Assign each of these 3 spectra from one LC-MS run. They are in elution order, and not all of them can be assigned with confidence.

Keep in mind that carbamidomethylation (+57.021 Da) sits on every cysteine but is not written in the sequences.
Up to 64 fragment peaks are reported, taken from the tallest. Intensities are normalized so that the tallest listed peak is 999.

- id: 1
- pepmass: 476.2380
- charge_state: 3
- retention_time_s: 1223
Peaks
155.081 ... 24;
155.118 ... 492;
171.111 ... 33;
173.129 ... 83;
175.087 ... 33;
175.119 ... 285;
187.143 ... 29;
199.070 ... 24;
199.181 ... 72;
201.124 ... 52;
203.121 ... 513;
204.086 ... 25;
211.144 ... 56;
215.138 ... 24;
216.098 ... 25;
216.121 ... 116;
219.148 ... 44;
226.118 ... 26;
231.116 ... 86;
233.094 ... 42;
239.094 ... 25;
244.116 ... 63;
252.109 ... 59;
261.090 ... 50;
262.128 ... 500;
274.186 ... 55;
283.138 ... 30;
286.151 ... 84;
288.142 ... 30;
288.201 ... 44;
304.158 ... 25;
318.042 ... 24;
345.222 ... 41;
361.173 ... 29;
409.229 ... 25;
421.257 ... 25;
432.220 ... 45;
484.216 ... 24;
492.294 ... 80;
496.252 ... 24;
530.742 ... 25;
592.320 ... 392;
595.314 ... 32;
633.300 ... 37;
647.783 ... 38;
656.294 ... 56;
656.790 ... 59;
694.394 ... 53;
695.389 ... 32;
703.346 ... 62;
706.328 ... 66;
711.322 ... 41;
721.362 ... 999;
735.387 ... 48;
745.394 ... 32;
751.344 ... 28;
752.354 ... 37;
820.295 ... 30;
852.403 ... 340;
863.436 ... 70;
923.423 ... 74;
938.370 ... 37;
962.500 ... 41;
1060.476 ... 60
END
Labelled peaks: nothing assigned
Assignment: no peptide assigned

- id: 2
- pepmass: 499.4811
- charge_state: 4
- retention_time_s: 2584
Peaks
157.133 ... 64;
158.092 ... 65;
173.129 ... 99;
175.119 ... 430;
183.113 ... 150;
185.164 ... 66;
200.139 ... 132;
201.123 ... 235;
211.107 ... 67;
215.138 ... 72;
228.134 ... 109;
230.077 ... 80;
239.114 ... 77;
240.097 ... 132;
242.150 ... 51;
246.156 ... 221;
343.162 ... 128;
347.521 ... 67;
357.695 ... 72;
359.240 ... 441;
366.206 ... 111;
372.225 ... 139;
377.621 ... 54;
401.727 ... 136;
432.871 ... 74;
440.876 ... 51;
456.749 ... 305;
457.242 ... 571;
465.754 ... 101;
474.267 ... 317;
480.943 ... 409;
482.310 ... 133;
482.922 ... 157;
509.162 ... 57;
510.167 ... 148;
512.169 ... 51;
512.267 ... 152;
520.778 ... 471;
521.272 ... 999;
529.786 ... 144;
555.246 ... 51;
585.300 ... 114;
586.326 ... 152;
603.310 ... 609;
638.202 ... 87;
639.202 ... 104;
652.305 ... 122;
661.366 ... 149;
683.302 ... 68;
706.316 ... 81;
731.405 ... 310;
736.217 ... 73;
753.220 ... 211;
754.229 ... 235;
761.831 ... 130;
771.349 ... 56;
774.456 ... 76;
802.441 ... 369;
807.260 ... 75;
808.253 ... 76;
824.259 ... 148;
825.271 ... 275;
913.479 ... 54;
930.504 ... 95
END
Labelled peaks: 158.092 [y1-NH3], 175.119 [y1], 200.139 [a2], 211.107 [b2-NH3], 228.134 [b2], 230.077 [int(ND)], 242.150 [int(LQ)], 246.156 [y2], 343.162 [b3], 357.695 [y6-NH3^2], 359.240 [y3], 366.206 [y6^2], 401.727 [y7^2], 456.749 [y8-H2O^2], 457.242 [y4-NH3], 465.754 [y8^2], 474.267 [y4], 520.778 [y9-H2O^2], 521.272 [y9-NH3^2], 529.786 [y9^2], 585.300 [y5-H2O], 586.326 [y10^2], 603.310 [y5], 638.202 [b5], 731.405 [y6], 753.220 [b6], 802.441 [y7], 824.259 [b7], 913.479 [y8-NH3], 930.504 [y8]
Assignment: LNDLEDALQQAKEDLAR plus an iron(III) ion in place of three protons (+52.911 Da), site not determined - 90%

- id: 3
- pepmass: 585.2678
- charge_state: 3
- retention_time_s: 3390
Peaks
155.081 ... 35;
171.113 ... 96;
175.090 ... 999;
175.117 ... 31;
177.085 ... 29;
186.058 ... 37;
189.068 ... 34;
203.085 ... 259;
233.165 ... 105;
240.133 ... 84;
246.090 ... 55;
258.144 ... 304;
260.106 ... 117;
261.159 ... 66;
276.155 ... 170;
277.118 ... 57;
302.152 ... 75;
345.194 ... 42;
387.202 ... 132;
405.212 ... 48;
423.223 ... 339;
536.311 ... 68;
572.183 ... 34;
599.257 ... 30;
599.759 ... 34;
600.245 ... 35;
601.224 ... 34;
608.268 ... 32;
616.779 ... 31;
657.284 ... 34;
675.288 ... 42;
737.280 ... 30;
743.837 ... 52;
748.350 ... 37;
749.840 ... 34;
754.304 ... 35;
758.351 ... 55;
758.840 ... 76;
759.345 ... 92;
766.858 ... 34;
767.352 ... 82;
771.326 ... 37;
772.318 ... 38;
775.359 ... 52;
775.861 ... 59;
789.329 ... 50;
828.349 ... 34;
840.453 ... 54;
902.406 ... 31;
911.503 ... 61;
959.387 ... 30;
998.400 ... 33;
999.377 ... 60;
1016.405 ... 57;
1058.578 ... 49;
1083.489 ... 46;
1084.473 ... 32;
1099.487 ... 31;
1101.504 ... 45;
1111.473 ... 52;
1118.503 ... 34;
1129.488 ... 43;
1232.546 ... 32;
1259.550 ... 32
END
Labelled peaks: 171.113 [int(GI)], 175.090 [a2], 189.068 [int(MG)], 203.085 [b2], 233.165 [int(FI-CO)], 246.090 [int(MN)], 258.144 [y2-H2O], 260.106 [b3], 261.159 [int(FI)], 276.155 [y2], 277.118 [int(FE)], 302.152 [int(MGI)], 405.212 [y3-H2O], 423.223 [y3], 536.311 [y4], 616.779 [y10-H2O^2], 657.284 [y5-H2O], 675.288 [y5], 767.352 [y13-H2O^2], 771.326 [y6-H2O], 772.318 [y6-NH3], 789.329 [y6], 902.406 [y7], 1118.503 [y9-H2O], 1232.546 [y10-H2O]
Assignment: AMGIMNSFINDIFEK + an aluminium ion in place of three protons (+23.958 Da) (site open) - 90%

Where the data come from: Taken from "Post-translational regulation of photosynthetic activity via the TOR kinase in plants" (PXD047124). Species sampled: Nicotiana benthamiana. Recorded for this sample: material: leaf; treatment: AZD-8055 (TOR inhibitor); dose: 10 µM. Proteolytic enzyme: trypsin. Fragmentation was carried out by HCD, with Q Exactive as the instrument.